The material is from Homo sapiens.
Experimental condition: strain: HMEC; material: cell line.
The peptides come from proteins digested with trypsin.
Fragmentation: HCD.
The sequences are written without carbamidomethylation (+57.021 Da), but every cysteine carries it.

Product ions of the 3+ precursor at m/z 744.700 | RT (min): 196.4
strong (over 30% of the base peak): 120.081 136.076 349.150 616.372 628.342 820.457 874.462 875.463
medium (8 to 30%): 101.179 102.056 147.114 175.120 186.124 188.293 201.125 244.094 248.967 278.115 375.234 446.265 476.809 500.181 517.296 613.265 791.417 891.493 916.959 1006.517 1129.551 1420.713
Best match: YNALVMSAFNNDAGFVAALDK with an M+1 precursor 80%
Measured neutral mass: 2231.078 Da (M+1 peak)
Assignments: 120.081 (immonium F), 136.076 (immonium Y), 616.372 (y6), 349.150 (b3), 820.457 (y8), 875.463 (y9-NH3+i), 874.462 (y9-NH3), 891.493 (y9), 517.296 (y5), 278.115 (b2), 147.114 (y1), 446.265 (y4), 244.094 (DAG internal), 1006.517 (y10)